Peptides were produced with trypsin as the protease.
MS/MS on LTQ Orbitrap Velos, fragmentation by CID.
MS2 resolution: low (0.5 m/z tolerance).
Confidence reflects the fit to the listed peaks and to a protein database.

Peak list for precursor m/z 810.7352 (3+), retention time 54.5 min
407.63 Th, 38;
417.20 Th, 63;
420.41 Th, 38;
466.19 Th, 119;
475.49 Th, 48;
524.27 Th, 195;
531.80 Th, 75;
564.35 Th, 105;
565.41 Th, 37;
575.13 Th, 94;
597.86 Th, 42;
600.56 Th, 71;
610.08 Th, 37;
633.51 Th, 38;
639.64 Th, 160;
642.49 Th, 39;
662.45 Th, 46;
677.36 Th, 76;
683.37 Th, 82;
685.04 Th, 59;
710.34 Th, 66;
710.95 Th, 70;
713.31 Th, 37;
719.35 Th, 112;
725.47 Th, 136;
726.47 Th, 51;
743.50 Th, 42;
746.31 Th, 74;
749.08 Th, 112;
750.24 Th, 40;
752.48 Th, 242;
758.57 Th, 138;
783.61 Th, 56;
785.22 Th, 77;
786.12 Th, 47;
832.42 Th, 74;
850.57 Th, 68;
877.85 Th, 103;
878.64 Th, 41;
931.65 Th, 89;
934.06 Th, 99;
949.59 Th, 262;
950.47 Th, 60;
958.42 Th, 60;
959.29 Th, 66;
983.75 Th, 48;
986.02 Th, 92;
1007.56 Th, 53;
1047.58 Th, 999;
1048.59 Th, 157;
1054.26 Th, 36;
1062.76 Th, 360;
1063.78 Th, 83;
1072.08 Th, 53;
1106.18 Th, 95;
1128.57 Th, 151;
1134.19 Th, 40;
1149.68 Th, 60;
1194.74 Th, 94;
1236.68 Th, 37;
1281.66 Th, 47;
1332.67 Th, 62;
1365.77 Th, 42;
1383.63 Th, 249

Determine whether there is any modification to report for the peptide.
Yes. Mods: an iTRAQ 8-plex tag on the N-terminus, oxidation on M12, carbamidomethylation on C14 and oxidation on M17.

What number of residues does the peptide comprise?
Length: 20 residues.

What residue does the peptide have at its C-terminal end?
Arginine, written R.

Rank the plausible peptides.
{"[+304.2054]-DGGAGSTVLSSM[+15.9949]PC[+57.0215]LLM[+15.9949]ELR": 0.99}

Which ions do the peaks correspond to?
417.20 (y3+); 564.35 (y4+); 677.36 (y5+); 1047.58 (y8+); 524.27 (y8++); 1194.74 (y9+); 597.86 (y9++); 1281.66 (y10+); 685.04 (y11++); 420.41 (b1+); 662.45 (b5+); 850.57 (b7+); 949.59 (b8+); 1062.76 (b9+); 1149.68 (b10+); 575.13 (b10++); 1236.68 (b11+); 1383.63 (b12+); 877.85 (b15++); 934.06 (b16++); 1007.56 (b17++); 1072.08 (b18++); 1128.57 (b19++); 931.65 (b8-H2O+); 1365.77 (b12-H2O+); 683.37 (b12-H2O++); 565.41 (y4+ isotope); 1048.59 (y8+ isotope); 1063.78 (b9+ isotope)

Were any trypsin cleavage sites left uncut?
No site was missed.

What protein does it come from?
Uncharacterized protein RGD1308601_predicted (Ark2n, A6KMV4, Rattus norvegicus), residues 44 to 63.

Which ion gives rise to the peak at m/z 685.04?
The m/z 685.04 peak is y11++, meaning the last 11 residues (SSMPCLLMELR), charge 2+.

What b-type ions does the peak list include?
b1, b5, b7, b8, b9, b10, b11, b12, b15, b16, b17, b18 and b19.